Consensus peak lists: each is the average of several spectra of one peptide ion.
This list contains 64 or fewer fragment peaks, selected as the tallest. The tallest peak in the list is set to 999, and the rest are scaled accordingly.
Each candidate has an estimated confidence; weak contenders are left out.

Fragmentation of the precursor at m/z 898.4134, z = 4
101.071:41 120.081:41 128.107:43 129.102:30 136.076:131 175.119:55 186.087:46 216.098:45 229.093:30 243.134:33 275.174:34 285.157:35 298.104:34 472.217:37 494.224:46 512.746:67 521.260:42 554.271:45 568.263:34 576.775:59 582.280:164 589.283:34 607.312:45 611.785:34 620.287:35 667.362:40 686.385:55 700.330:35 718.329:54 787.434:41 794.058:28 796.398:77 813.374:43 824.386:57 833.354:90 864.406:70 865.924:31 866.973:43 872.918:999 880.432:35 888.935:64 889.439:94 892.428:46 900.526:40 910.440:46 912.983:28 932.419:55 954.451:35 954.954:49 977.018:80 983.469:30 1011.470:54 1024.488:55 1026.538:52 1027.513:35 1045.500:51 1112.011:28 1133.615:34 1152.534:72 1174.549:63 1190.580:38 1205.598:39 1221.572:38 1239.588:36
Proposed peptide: [Carbamyl]-LFNHLENNQSQSNGGYPPYNVELVDENHYR
Assignment confidence: 0.90
Calculated mass: 3589.6247 Da
Explained intensity: 58%
Bonds covered: 13 of 29
Protein: Small heat shock protein IbpA (ibpA, P0C054)
Position in protein: 19-48
Order not shown by the fragments: L1-Q9, S10-Q11, S12-N13, P18-V21, N27-Y29
Assigned peaks:
imm Q 101.07
imm F 120.08
a1 129.10
imm Y 136.08
y1 175.12
QS internal 216.10
NN internal 229.09
LE internal 243.13
PPYN internal 472.22
b9-H2O++ 568.26
y14+++ 582.28
y4 589.28
b10-H2O++ 611.79
PPYNVE internal 700.33
y5 718.33
y21+++ 813.37
y13++ 824.39
y6 833.35
y14-NH3++ 864.41
y14++ 872.92
y7 932.42
y15++ 954.45
y15++ M+1 954.95
y17++ 1011.47
y8 1045.50
y19++ 1112.01
y9 1174.55

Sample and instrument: The sample was prepared from Escherichia coli. Fragmentation: HCD.